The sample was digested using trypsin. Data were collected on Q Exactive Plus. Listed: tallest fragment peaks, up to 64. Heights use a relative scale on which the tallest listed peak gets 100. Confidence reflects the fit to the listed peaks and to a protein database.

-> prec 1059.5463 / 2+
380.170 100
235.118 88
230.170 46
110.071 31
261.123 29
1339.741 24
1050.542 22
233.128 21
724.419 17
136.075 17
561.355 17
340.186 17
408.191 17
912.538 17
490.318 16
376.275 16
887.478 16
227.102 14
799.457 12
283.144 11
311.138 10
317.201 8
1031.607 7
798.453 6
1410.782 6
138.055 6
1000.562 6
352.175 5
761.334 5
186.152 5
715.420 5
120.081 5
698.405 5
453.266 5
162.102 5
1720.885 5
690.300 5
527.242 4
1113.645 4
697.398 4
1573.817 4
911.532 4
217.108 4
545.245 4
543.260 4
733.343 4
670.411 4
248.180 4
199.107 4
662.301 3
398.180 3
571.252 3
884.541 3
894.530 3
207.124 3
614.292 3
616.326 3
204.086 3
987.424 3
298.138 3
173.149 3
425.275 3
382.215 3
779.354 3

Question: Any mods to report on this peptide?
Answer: Reportable modification: yes; a TMT 6/10/11-plex tag on K15.

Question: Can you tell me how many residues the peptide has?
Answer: 15 residues.

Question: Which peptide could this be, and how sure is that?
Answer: HPYFYAPELLYYANK[+229.1629] (99%)

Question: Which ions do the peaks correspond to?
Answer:
H immonium 110.071
F immonium 120.081
Y immonium 136.075
int PE-CO 199.107
a_2 207.124
b_2-H2O 217.108
int PE 227.102
tag ion 230.170
int PY-CO 233.128
b_2 235.118
int PY 261.123
int YF-CO 283.144
int APE 298.138
int YF 311.138
int PEL 340.186
y_1 376.275
b_3-H2O 380.170
b_3 398.180
int PYF 408.191
int PELL 453.266
y_2 490.318
b_4-H2O 527.242
b_4 545.245
y_3 561.355
int PYFY 571.252
b_5-H2O 690.300
y_4 724.419
b_6-H2O 761.334
b_6 779.354
y_5 887.478
b_8-H2O 987.424
y_6 1000.562
precursor-H2O++ 1050.542
y_7 1113.645
y_9 1339.741
y_10 1410.782
y_12 1720.885

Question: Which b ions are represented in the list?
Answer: b2, b3, b4 and b6.